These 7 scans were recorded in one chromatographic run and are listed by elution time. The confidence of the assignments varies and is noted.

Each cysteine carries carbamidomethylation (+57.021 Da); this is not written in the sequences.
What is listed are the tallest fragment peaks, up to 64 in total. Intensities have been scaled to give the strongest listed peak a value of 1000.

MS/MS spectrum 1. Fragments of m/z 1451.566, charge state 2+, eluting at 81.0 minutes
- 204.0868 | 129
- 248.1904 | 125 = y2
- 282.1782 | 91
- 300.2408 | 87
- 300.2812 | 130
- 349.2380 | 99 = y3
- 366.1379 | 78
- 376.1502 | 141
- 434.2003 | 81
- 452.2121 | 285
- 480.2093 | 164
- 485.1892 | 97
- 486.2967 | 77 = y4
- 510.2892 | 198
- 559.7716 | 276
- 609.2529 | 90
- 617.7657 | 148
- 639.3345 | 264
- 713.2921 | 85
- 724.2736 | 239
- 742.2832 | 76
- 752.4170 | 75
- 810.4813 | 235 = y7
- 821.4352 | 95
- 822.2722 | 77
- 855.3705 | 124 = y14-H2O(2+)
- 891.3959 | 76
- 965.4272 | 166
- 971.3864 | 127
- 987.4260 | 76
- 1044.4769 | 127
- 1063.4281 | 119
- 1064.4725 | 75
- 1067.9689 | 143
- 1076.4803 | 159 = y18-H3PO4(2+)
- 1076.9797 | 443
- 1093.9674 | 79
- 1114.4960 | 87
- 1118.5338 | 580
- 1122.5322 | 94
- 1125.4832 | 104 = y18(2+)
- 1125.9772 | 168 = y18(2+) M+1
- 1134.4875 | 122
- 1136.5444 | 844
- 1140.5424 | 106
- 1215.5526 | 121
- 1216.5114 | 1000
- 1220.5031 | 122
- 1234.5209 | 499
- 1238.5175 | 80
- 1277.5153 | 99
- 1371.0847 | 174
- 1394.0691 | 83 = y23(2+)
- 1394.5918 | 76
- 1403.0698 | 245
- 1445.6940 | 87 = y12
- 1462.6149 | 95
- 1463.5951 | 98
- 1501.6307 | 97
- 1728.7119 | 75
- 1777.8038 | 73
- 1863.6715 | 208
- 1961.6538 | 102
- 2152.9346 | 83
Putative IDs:
1) DGDSYDPYDFS[+79.9663]DTEEEM[+15.9949]PQVHTPK[+4.0251] (65%)
2) other (35%)

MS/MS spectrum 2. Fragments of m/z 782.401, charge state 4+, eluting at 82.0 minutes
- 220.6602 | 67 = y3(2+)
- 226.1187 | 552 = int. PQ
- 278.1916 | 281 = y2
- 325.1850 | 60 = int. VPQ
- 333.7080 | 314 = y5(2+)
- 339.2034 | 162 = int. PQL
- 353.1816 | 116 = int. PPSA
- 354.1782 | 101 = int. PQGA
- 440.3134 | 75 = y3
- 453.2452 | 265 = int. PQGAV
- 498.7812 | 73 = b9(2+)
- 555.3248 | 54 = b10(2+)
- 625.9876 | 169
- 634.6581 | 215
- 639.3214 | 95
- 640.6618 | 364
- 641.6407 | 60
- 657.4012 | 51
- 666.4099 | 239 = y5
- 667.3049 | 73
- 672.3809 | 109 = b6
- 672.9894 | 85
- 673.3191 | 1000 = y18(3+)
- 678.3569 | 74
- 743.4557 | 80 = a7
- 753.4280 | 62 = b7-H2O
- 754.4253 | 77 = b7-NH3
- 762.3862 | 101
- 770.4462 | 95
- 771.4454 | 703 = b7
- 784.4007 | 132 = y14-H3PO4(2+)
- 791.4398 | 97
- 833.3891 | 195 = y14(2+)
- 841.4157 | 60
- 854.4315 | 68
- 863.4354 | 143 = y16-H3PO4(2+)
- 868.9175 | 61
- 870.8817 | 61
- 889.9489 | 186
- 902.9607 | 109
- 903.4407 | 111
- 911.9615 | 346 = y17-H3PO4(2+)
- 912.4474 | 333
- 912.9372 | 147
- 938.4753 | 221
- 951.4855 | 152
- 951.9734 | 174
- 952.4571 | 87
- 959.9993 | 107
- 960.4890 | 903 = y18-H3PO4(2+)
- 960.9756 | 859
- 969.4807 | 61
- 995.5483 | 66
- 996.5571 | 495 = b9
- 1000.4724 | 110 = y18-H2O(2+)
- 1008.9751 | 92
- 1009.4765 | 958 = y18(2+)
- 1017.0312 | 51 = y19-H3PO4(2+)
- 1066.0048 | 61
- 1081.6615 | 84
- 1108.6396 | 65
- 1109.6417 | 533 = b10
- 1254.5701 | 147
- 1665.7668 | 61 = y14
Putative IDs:
1) K[+4.0251]WPQGAVPQLPPSAPATS[+79.9663]EMTTTPER[+6.0201]PR[+6.0201] (30%)
2) K[+4.0251]WPQGAVPQLPPSAPATSEMTTT[+79.9663]PER[+6.0201]PR[+6.0201] (25%)
3) K[+4.0251]WPQGAVPQLPPSAPAT[+79.9663]SEMTTTPER[+6.0201]PR[+6.0201] (15%)
4) K[+4.0251]WPQGAVPQLPPSAPATSEMT[+79.9663]TTPER[+6.0201]PR[+6.0201] (10%)
5) other (20%)

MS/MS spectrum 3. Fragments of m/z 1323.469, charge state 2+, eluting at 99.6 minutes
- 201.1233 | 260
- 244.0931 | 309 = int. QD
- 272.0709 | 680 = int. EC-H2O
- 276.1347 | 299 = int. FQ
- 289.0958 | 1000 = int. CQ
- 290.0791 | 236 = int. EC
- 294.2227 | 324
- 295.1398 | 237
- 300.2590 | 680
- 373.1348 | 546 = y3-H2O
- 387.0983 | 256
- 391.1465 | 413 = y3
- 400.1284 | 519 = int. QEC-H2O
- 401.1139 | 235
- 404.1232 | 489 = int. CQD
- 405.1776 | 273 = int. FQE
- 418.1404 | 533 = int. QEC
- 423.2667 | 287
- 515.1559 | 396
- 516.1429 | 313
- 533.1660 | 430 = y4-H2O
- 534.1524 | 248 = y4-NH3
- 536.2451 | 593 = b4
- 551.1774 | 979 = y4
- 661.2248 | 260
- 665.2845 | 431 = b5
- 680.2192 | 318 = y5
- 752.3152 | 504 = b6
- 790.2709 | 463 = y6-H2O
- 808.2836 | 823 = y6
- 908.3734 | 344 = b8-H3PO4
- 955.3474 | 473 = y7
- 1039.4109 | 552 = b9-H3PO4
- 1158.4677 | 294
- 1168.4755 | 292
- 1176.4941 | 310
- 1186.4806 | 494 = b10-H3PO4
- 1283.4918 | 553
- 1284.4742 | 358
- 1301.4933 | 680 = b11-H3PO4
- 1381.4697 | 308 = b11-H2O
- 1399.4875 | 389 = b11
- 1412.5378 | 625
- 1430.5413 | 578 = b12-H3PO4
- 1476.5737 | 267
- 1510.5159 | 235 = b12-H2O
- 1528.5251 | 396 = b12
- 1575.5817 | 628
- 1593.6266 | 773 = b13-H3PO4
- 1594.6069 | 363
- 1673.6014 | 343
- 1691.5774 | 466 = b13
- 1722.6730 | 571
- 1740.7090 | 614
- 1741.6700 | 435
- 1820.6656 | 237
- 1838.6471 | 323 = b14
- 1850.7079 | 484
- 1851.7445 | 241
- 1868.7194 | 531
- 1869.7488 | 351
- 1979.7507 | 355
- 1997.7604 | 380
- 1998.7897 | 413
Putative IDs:
1) ER[+6.0201]EDESSS[+79.9663]MFDEYFQECQDE (65%)
2) ER[+6.0201]EDESS[+79.9663]SMFDEYFQECQDE (35%)

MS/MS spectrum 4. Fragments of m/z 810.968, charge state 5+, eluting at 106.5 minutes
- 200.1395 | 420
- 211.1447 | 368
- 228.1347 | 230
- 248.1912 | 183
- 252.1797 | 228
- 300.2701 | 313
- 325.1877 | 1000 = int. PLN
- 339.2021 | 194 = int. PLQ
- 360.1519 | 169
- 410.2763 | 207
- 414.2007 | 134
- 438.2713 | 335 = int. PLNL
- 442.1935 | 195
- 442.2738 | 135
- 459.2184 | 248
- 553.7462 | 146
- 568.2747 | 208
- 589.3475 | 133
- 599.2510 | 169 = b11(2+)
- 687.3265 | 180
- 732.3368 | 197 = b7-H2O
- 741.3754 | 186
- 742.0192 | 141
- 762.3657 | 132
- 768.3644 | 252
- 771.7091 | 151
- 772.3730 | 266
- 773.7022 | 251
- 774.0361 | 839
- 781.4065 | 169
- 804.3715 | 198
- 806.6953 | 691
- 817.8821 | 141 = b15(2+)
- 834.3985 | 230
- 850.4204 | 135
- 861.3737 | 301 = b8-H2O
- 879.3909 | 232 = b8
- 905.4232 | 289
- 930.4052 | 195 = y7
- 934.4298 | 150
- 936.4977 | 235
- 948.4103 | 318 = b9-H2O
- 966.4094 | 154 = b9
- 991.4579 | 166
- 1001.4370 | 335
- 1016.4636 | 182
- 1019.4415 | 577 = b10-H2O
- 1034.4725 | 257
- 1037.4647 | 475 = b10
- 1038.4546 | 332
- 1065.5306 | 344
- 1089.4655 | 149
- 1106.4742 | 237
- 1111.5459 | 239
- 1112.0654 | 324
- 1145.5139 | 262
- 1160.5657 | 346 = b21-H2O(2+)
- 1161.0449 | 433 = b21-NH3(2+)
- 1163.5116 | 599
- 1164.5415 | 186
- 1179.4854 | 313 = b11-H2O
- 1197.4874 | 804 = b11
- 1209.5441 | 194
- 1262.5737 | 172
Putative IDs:
1) EGPTDHLESACPLNLPLQNNHTAADM[+15.9949]YLS[+79.9663]PVRS[+79.9663]PK via the M+2 peak (15%)
2) EGPTDHLESACPLNLPLQNNHT[+79.9663]AADM[+15.9949]YLSPVRS[+79.9663]PK via the M+2 peak (15%)
3) EGPTDHLESACPLNLPLQNNHT[+79.9663]AADM[+15.9949]YLS[+79.9663]PVRSPK via the M+2 peak (10%)
4) EGPTDHLESACPLNLPLQNNHTAADM[+15.9949]Y[+79.9663]LSPVRS[+79.9663]PK via the M+2 peak (10%)
5) other (50%)

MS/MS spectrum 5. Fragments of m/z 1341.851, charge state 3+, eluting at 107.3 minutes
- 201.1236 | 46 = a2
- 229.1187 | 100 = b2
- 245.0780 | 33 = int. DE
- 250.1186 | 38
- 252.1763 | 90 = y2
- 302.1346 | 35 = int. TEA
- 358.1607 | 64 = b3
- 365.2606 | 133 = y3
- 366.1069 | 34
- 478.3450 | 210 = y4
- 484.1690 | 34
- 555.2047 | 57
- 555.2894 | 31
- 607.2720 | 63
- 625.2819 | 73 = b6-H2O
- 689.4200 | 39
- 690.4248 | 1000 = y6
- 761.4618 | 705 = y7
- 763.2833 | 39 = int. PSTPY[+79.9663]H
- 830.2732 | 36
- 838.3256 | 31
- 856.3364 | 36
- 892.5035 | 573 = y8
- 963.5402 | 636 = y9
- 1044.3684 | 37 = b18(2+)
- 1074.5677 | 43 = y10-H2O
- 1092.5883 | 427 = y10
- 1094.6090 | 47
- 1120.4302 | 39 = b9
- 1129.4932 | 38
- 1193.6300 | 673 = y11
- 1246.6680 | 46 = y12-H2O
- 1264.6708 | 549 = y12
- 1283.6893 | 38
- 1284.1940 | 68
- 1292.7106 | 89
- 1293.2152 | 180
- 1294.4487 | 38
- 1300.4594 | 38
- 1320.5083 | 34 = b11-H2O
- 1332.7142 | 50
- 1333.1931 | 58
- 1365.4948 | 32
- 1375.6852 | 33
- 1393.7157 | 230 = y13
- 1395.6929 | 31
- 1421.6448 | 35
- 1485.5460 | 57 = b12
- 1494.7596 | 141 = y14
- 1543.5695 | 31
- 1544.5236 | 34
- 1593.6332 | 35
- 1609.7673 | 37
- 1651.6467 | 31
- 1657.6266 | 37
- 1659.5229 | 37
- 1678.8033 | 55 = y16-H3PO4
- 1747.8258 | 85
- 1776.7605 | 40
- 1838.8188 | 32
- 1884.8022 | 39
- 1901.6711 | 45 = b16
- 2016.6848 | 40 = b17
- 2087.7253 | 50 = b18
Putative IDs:
1) IDEPSTPY[+79.9663]HSMM[+15.9949]GDDEDACS[+79.9663]DTEATEAMAPDILAR[+6.0201] (65%)
2) IDEPST[+79.9663]PYHSMM[+15.9949]GDDEDACS[+79.9663]DTEATEAMAPDILAR[+6.0201] (10%)
3) IDEPS[+79.9663]TPYHSMM[+15.9949]GDDEDACS[+79.9663]DTEATEAMAPDILAR[+6.0201] (10%)
4) IDEPS[+79.9663]TPYHSM[+15.9949]MGDDEDACS[+79.9663]DTEATEAMAPDILAR[+6.0201] (5%)

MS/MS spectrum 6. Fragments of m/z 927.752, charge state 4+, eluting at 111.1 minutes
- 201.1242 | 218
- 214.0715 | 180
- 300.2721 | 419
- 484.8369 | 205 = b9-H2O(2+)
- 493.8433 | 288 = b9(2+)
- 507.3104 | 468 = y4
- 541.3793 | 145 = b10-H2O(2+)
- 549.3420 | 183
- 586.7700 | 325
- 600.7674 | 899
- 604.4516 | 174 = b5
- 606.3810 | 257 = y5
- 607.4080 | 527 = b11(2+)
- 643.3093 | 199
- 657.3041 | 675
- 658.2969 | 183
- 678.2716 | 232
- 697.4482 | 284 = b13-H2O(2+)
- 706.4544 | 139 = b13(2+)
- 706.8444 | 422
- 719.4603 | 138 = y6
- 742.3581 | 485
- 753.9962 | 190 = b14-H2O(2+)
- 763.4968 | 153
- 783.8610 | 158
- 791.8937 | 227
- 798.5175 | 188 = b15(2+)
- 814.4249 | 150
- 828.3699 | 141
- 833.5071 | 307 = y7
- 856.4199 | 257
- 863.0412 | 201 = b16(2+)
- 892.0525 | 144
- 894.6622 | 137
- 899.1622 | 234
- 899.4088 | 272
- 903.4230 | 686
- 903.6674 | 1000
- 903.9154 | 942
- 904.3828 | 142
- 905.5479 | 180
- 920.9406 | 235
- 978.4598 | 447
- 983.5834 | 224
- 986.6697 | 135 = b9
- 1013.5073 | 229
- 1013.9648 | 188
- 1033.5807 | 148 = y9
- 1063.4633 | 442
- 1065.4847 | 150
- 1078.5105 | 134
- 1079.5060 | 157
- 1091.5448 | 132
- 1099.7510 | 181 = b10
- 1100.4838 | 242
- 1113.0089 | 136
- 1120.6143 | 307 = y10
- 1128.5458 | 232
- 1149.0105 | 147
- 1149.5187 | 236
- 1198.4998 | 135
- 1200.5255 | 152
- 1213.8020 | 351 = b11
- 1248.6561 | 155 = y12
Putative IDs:
1) R[+6.0201]K[+4.0251]PVLPALTINPTIAEGPS[+79.9663]PTSEGASEANLVDLQK[+4.0251] (50%)
2) R[+6.0201]K[+4.0251]PVLPALTINPTIAEGPSPTS[+79.9663]EGASEANLVDLQK[+4.0251] (25%)
3) R[+6.0201]K[+4.0251]PVLPALTINPTIAEGPSPT[+79.9663]SEGASEANLVDLQK[+4.0251] (15%)

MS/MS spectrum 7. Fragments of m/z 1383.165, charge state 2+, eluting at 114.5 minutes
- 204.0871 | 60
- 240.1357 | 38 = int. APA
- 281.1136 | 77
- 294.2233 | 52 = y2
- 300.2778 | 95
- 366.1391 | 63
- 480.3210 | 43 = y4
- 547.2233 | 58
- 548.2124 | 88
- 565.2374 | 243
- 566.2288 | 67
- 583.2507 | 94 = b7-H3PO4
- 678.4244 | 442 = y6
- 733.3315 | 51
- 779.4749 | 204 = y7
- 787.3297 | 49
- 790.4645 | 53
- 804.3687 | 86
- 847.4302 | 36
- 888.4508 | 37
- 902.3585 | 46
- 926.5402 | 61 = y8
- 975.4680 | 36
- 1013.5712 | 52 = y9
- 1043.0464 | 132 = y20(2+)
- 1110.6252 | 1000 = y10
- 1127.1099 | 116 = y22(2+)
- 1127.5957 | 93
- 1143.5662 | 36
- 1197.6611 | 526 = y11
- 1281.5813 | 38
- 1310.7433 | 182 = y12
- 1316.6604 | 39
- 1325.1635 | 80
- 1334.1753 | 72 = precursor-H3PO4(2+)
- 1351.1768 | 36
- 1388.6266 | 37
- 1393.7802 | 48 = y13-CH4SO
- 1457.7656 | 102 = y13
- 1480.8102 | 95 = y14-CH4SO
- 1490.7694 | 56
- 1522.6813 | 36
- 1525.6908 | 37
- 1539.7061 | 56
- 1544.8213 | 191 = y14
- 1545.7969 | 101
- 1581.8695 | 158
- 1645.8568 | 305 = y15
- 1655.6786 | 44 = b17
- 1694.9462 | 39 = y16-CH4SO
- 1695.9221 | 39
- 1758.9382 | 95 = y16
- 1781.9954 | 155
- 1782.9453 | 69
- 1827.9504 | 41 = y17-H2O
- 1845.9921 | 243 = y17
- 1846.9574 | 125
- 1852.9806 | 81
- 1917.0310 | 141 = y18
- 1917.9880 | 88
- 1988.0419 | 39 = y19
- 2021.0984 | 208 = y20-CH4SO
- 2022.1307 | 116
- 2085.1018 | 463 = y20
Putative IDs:
1) GNSSS[+79.9663]PAPAASITSM[+15.9949]LSPSFTPTSVIR[+6.0201] (70%)
2) GNSS[+79.9663]SPAPAASITSM[+15.9949]LSPSFTPTSVIR[+6.0201] (20%)
3) GNS[+79.9663]SSPAPAASITSM[+15.9949]LSPSFTPTSVIR[+6.0201] (10%)

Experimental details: The analysed material came from Homo sapiens. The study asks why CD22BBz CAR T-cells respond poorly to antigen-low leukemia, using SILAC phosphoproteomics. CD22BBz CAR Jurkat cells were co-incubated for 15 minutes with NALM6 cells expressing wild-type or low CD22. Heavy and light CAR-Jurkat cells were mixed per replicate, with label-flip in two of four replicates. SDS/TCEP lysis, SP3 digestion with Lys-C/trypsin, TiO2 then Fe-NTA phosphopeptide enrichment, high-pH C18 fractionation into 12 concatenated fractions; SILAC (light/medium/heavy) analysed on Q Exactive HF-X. Proteins were subjected to digestion with trypsin. Measured on Q Exactive HF-X (HCD).